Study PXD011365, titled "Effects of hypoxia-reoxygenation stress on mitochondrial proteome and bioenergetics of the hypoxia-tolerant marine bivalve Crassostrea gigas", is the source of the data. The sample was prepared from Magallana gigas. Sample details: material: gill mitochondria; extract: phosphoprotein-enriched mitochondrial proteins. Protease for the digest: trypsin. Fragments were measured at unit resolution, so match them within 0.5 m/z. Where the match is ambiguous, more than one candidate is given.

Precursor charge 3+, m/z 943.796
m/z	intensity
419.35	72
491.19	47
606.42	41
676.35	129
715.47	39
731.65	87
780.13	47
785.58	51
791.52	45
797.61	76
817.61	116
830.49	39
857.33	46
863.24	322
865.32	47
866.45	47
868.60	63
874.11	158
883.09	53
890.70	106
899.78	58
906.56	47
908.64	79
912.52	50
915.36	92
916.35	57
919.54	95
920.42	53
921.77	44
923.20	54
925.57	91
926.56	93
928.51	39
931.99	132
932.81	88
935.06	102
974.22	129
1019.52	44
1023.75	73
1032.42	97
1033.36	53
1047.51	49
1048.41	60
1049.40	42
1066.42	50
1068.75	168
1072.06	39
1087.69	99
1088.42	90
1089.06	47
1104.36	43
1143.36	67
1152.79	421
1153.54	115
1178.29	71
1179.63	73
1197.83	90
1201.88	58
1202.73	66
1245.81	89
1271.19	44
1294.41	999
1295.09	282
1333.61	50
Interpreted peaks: y3 = 419.35, y5 = 676.35, y6 = 791.52, y7 = 919.54, y8 = 1032.42, y11 = 1333.61, y12 2+ = 731.65, y14 2+ = 817.61, y15 2+ = 874.11, y17 2+ = 974.22, y18 2+ = 1023.75, y19 2+ = 1088.42, y20 2+ = 1152.79, y22 2+ = 1245.81, y23 2+ = 1294.41, y23 3+ = 863.24, b8-NH3 = 866.45, b11-NH3 = 1179.63, b17-H2O 2+ = 890.70, b20-H2O 2+ = 1068.75, y7 isotope = 920.42, y8 isotope = 1033.36
ID: QNPSVEEVTVIGDKDADIQDAWFPR, 99%
Monoisotopic mass: 2828.3617 Da
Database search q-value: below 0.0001
Stretches of unproven order: Q1-N2, S4-V5, T9-V10, G12-D13, D15-D17, A21-W22, F23-R25